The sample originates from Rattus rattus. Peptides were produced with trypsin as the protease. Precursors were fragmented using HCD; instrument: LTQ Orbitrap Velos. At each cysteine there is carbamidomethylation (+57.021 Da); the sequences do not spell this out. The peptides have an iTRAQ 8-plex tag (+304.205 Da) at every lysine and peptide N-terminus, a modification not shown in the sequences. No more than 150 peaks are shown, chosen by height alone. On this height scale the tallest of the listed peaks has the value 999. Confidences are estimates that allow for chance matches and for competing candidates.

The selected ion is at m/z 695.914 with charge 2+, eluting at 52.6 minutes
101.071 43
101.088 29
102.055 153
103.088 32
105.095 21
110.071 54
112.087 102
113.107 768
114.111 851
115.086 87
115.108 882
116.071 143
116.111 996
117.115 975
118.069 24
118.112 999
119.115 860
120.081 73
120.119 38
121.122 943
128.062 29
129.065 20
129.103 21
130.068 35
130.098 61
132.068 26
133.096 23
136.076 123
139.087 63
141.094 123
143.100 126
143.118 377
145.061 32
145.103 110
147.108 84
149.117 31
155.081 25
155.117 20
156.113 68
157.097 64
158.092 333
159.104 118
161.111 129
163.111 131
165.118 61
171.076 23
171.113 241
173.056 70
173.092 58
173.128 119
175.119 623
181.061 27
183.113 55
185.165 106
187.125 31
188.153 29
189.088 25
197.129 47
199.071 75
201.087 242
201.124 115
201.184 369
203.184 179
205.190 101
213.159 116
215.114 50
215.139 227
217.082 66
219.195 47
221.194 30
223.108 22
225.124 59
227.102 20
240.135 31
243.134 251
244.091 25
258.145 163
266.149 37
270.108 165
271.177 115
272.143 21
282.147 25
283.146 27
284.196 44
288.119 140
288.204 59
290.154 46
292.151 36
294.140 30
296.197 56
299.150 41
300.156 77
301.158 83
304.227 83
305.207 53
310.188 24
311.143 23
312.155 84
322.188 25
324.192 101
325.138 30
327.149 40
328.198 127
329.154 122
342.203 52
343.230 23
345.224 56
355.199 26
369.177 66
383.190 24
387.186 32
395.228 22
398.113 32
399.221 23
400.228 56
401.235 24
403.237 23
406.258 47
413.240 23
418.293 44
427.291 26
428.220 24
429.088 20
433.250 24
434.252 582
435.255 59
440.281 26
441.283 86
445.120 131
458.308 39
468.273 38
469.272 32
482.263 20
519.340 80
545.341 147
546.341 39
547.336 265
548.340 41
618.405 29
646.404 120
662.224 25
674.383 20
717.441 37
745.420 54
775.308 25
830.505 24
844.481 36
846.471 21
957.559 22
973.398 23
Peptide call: ELVAESLGIR
ID confidence: 0.99
Calculated monoisotopic mass: 1389.8134 Da; Matched intensity: 62%; Bonds covered: 9 of 9; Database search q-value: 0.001; Precursor neutral mass: 1389.813 Da
Fragment ions: 102.06: E immonium; 112.09: R-NH3 immonium; 113.11: tag reporter; 114.11: tag reporter; 115.11: tag reporter; 116.11: tag reporter; 117.12: tag reporter; 118.11: tag reporter; 119.12: tag reporter; 120.12: tag reporter; 121.12: tag reporter; 158.09: y1-NH3; 175.12: y1; 240.14: int. SLG-H2O; 258.15: int. SLG; 270.11: int. AES-H2O; 271.18: y2-NH3; 282.15: int. VAE-H2O; 284.20: int. LVA; 288.12: int. AES; 288.20: y2; 300.16: int. VAE; 305.21: intact tag; 328.20: y3-NH3; 345.22: y3; 387.19: int. VAES; 406.26: a1; 413.24: int. LVAE; 434.25: b1; 435.26: b1 iso1; 441.28: y4-NH3; 458.31: y4; 519.34: a2; 545.34: y5; 546.34: y5 iso1; 547.34: b2; 548.34: b2 iso1; 618.41: a3; 646.40: b3; 674.38: y6; 717.44: b4; 745.42: y7; 844.48: y8; 846.47: b5; 957.56: y9